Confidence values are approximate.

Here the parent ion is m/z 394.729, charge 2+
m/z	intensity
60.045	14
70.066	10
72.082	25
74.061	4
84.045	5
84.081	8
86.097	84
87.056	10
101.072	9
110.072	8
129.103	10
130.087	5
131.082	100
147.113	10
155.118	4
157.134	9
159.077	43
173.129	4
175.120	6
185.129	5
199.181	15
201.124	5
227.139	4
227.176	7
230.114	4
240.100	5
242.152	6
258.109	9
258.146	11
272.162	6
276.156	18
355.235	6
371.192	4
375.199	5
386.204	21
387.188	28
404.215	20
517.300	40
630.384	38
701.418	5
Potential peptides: {"SALIQEK": 0.99}
PTMs: none | Molecular formula: C34H61N9O12 | Matched intensity: 87% | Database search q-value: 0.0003 | Order not fixed by the main ion series: none
Fragment ions:
y1 147.113
y2 276.156
y3 404.215
y4 517.300
y5 630.384
y6 701.418
b2 159.077
b3 272.162
y1-18 129.103
y1-17 130.087
y2-18 258.146
y3-18 386.204
y3-17 387.188
a1 60.045
a2 131.082
internal AL-28 157.134
internal AL 185.129
internal LI-28 199.181
internal LI 227.176
internal QE-28 230.114
internal QE-18 240.100
internal IQ 242.152
internal QE 258.109
internal LIQ 355.235
internal IQE 371.192
imm(E-18) 84.045
imm(K-17) 84.081
imm(L/I) 86.097
imm(Q) 101.072

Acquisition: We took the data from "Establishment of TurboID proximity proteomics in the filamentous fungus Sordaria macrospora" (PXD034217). Species sampled: Sordaria macrospora. Recorded for this sample: material: mycelium; medium: Sordaria Westergaard's medium with 50 nM biotin and 40 mg/L arginine; time: 4 days growth; treatment: biotin boost 10 µM, 30 min; extract: biotin affinity purification (Strep-Tactin). The enzyme used for digestion was trypsin. Measured on Q Exactive HF. Note that fragments of known charge are reported as if singly charged.